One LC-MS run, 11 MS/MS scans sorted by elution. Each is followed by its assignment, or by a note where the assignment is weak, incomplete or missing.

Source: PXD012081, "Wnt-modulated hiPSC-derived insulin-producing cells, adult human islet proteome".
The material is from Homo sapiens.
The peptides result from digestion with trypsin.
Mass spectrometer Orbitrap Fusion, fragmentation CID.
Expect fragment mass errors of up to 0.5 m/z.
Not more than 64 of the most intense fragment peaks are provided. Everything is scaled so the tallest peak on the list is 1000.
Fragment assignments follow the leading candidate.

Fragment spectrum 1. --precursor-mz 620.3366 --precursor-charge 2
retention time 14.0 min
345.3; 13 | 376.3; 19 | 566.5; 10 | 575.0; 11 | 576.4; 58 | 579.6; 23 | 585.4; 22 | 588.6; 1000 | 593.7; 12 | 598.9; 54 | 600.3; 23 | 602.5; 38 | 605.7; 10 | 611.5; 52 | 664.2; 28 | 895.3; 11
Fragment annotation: y1 +K[TMT6plex] (376.3); y3 +TV (576.4); b4 (664.2); precursor-18(2+) (611.5)
Call: [TMT6plex]-DGM[Oxidation]DTVK[TMT6plex] (90%)
Taxon: Homo sapiens
Order not fixed by the main ion series: D1-D4, T5-V6

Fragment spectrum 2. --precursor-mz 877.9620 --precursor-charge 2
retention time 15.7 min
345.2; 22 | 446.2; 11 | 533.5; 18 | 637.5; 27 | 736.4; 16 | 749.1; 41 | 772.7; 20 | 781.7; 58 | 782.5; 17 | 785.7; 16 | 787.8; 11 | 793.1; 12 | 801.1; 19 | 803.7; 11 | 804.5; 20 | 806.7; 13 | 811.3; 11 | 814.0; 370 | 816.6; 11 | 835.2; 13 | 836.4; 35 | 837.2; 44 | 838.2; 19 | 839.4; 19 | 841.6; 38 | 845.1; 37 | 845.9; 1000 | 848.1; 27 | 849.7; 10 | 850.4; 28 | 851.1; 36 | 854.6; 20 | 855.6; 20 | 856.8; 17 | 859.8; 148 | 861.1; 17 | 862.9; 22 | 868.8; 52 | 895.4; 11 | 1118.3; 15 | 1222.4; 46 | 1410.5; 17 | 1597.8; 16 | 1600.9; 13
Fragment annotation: y4 (637.5); b1 +[TMT6plex]-D (345.2); precursor-18(2+) (868.8)
Call: [TMT6plex]-DTSPSSGSAVSSSK[TMT6plex] (90%)
Taxon: Homo sapiens
Order not fixed by the main ion series: T2-V10, S11-K14

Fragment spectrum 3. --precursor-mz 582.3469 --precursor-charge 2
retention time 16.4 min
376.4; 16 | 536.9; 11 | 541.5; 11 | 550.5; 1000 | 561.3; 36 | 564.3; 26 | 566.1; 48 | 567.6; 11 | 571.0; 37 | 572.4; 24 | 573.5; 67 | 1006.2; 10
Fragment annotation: y1 +K[TMT6plex] (376.4); y3 +PV (572.4); a4 (564.3); precursor-18(2+) (573.5)
Call: [TMT6plex]-SGM[Oxidation]APVK[TMT6plex] (90%)
Taxon: Homo sapiens
Order not fixed by the main ion series: S1-A4, P5-V6

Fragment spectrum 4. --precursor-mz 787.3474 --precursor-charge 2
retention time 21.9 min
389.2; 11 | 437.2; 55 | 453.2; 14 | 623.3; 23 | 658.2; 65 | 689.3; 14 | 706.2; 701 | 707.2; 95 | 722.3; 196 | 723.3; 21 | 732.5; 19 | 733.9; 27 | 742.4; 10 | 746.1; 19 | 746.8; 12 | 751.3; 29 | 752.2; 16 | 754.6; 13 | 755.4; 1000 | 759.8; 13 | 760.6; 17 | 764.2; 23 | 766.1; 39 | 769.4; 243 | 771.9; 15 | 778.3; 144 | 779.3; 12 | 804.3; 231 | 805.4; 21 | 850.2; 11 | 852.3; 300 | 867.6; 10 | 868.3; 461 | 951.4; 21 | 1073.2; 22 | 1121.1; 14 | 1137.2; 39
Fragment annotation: y3 +MMR (437.2); y6 +PGD (706.2); b6 (868.3); y7-17 (804.3); y8-17 (951.4); precursor-18(2+) (778.3); y6 M+1 (707.2); y7-17 M+1 (805.4)
Call: [TMT6plex]-TTSSM[Oxidation]DPGDMMR (60%)

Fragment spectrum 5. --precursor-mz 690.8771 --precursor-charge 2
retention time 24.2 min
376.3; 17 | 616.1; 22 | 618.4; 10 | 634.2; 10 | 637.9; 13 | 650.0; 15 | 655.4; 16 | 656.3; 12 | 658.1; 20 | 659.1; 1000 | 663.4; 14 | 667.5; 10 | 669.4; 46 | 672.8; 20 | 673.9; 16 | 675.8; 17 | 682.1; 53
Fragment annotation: precursor-18(2+) (682.1)
Call: [TMT6plex]-GAM[Oxidation]EELEK[TMT6plex] (90%)
Order not fixed by the main ion series: G1-K8

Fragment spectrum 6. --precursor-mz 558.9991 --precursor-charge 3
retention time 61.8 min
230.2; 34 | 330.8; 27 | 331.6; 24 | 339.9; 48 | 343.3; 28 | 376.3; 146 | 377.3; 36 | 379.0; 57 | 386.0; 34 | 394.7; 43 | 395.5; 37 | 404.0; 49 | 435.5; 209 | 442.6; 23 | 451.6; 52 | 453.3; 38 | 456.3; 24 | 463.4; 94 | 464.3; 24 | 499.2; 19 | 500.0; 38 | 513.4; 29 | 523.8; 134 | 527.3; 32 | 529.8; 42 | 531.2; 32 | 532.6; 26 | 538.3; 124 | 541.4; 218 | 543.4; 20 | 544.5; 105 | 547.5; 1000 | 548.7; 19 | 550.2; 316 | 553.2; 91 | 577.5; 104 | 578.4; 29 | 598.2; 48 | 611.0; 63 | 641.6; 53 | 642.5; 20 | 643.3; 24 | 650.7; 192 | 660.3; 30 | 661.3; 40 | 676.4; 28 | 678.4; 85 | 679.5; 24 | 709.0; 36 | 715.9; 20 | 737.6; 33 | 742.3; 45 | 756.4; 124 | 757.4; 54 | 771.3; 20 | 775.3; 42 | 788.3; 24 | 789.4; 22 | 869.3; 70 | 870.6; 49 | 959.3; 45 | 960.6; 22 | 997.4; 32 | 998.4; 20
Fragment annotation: y1 +K[TMT6plex] (376.3); y2 +S (463.4); y3 +N (577.5); y4 +T (678.4); y5(2+) +Q (404.0); b3 +[TMT6plex]-VAL (513.4); b5 +QD (756.4); b6(2+) +L (435.5); b8(2+) +QT (550.2); b10(2+) +NS (650.7); precursor-18(3+) (553.2); y1 M+1 (377.3); y2 M+1 (464.3); y3 M+1 (578.4); y4 M+1 (679.5); b5 M+1 (757.4)
Call: [TMT6plex]-VALQDLQTNSK[TMT6plex] (99%)
Taxon: Homo sapiens
Order not fixed by the main ion series: V1-L3, Q4-D5

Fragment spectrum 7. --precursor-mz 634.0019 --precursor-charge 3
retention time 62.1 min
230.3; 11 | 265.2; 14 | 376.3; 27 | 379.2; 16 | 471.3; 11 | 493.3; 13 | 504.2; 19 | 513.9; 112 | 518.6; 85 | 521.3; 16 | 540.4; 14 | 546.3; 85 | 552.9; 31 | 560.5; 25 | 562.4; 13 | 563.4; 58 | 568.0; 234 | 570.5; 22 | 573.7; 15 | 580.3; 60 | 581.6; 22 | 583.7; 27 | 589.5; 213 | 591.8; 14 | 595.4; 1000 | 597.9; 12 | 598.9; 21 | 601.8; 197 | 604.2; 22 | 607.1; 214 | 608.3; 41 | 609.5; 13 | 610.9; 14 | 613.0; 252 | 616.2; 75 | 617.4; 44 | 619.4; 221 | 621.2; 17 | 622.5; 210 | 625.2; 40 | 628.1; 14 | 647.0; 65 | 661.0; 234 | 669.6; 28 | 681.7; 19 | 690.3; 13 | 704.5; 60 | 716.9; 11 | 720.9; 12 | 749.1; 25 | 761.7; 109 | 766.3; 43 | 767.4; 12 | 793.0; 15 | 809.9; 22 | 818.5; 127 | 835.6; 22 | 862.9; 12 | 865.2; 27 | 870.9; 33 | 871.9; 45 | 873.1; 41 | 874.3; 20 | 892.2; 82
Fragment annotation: y5 (580.3); y7 +GE (766.3); y10(2+) +DK[TMT6plex]V (669.6); b3 +[TMT6plex]-SFV (563.4); b5(2+) +DK[TMT6plex] (518.6); b6(2+) +V (568.0); b8(2+) +GE (661.0); b9(2+) +S (704.5); b10(2+) +N (761.7); b11(2+) +N (818.5); b12(2+) +M[Oxidation] (892.2); b12(3+) (595.4); y7 M+1 (767.4)
Call: [TMT6plex]-SFVDK[TMT6plex]VGESNNM[Oxidation]V (99%)
Taxon: Homo sapiens
Order not fixed by the main ion series: S1-V3, D4-K5, G7-E8

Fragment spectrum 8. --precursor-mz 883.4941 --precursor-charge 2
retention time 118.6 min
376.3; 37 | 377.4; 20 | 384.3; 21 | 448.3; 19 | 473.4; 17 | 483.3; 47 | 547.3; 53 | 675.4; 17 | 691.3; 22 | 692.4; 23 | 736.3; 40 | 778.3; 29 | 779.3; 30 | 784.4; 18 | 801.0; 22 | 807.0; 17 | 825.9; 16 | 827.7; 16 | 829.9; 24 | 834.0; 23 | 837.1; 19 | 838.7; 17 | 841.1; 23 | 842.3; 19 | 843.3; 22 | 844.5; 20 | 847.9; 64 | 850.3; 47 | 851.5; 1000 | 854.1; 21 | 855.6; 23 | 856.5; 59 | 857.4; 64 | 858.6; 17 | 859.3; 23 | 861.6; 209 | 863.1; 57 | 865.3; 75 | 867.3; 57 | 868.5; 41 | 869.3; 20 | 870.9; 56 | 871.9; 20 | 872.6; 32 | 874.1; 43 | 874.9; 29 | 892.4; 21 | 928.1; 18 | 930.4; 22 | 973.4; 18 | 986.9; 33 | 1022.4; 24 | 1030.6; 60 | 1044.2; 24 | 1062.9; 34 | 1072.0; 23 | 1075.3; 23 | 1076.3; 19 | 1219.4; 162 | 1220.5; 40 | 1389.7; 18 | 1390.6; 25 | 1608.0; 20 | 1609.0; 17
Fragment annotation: y1 +K[TMT6plex] (376.3); y5 (861.6); y8 +PTC[Carbamidomethyl] (1219.4); b3 +[TMT6plex]-M[Oxidation]AV (547.3); b10 (1390.6); y8 M+1 (1220.5)
Call: [TMT6plex]-M[Oxidation]AVPTC[Carbamidomethyl]LLQMK[TMT6plex] (90%)
Taxon: Homo sapiens
Order not fixed by the main ion series: M1-V3, P4-C6, L7-M10

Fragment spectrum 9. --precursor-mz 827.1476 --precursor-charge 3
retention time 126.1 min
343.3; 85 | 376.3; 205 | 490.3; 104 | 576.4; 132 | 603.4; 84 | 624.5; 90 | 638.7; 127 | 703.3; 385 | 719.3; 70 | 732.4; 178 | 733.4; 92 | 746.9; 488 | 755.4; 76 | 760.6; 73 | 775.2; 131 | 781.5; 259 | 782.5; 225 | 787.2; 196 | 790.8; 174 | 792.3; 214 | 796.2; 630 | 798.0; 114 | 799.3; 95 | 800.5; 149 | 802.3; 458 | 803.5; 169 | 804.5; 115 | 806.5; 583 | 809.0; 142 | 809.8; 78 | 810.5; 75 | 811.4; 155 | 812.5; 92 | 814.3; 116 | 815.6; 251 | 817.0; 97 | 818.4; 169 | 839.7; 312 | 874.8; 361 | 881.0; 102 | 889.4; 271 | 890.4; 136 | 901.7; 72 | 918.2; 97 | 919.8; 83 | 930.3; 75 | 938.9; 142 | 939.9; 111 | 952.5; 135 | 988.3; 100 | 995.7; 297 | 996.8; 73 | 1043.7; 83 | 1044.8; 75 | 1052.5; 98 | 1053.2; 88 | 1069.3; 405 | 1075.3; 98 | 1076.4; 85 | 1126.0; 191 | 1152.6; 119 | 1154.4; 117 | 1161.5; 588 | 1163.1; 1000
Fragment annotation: y1 +K[TMT6plex] (376.3); y3 +SL (576.4); y5 +PE (802.3); y6 +S (889.4); y7 +V (988.3); y10(2+) +K[TMT6plex]ES (781.5); y12(2+) +GE (874.8); y13(2+) +E (938.9); y14(2+) +L (995.7); y15(2+) +F (1069.3); b1 +[TMT6plex]-L (343.3); b2 +F (490.3); b4 +LE (732.4); b8(2+) (703.3); b9(2+) +S (746.9); b10(2+) +V (796.2); b11(2+) +S (839.7); b13(2+) +PE (952.5); b15(2+) +SL (1052.5); b15-18(2+) (1043.7); b4 M+1 (733.4); y5 M+1 (803.5); y6 M+1 (890.4)
Call: [TMT6plex]-LFLEGEK[TMT6plex]ESVSPESLK[TMT6plex] (99%)
Taxon: Homo sapiens
Order not fixed by the main ion series: G5-E6, K7-E8, P12-E13, S14-L15

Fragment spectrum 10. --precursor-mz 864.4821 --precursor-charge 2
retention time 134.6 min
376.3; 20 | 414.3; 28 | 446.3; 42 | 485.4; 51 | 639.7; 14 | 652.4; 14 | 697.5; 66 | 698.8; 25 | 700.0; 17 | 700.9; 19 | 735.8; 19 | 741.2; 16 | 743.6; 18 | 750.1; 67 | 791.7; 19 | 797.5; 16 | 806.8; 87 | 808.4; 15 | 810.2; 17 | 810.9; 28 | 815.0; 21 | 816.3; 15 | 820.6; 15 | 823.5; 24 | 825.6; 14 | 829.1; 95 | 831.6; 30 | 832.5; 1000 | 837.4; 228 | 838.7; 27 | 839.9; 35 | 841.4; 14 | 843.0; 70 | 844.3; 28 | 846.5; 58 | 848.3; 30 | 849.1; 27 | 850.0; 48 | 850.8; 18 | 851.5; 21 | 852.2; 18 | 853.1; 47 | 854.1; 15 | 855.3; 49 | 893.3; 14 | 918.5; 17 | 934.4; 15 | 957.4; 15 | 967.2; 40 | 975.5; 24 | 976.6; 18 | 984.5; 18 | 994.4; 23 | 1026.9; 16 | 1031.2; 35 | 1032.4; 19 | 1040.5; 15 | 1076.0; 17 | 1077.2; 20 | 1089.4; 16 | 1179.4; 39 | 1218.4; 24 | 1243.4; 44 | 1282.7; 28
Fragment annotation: y4 (446.3); b2 +[TMT6plex]-AL (414.3); b3 +A (485.4); b5 +PD (697.5); b10 (1282.7)
Call: [TMT6plex]-ALAPDLM[Oxidation]PLDLSAR (90%)
Taxon: Homo sapiens
Order not fixed by the main ion series: A1-L2, P4-D5, L6-D10, L11-R14

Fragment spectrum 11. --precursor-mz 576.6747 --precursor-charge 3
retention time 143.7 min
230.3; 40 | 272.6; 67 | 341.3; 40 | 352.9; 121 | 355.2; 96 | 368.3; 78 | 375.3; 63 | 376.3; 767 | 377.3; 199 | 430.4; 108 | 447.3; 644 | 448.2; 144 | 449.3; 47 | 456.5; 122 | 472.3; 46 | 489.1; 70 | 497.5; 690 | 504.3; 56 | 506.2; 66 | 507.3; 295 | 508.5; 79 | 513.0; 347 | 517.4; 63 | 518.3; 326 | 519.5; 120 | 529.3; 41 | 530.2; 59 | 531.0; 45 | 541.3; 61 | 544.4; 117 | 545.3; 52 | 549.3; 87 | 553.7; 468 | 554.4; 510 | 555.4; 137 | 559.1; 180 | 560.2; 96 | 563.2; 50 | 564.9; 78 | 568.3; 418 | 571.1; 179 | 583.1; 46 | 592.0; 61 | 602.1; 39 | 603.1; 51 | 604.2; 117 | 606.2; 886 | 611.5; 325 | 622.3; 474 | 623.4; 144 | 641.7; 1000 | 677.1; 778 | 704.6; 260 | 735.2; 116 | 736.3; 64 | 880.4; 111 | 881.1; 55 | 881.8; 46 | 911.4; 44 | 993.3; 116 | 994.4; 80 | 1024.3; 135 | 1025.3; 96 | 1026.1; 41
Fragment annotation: y1 +K[TMT6plex] (376.3); y2 +A (447.3); y3 +A (518.3); y4 +W (704.6); y4(2+) (352.9); b2 +[TMT6plex]-EL (472.3); b6 (911.4); b6(2+) (456.5); b7 +L (1024.3); b7(2+) (513.0); b8(2+) +W (606.2); b9(2+) +A (641.7); b10(2+) +A (677.1); y2-17 (430.4); y1 M+1 (377.3); y2 M+1 (448.2); b7 M+1 (1025.3)
Call: [TMT6plex]-ELVPQDLWAAK[TMT6plex] (99%)
Taxon: Homo sapiens
Order not fixed by the main ion series: E1-L2, V3-D6